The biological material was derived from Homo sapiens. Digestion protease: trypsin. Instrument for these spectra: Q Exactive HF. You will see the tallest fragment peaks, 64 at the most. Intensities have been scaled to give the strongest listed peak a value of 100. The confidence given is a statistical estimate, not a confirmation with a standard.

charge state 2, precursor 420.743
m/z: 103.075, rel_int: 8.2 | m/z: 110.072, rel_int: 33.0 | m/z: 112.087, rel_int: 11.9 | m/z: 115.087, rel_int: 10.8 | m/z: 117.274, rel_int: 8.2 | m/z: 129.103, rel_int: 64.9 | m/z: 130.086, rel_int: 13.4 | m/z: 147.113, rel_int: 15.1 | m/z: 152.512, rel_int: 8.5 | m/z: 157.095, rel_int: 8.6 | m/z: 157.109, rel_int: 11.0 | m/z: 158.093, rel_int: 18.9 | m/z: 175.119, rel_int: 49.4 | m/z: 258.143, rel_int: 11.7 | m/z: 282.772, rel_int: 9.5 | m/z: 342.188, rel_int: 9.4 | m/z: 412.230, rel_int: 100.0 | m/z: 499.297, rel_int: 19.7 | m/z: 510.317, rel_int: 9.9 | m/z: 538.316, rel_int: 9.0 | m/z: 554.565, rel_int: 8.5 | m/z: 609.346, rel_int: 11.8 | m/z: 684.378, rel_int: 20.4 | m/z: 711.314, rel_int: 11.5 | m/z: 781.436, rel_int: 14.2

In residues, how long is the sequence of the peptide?
It has 8 residues.

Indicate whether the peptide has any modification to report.
No modification to report.

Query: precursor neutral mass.
Using (m/z − 1.00728) × 2, the mass is 839.471 Da.

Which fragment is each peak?
175.119 y1 +R, 499.297 y5, 684.378 y7 +GQ, 342.188 b3 +RGQ, 609.346 b6 +PVA, 157.109 y1-H2O, 158.093 y1-NH3, 412.230 precursor-NH3(2+), 112.087 imm. R-NH3

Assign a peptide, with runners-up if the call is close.
RGQPVAGR
Estimated confidence: very strong, 99%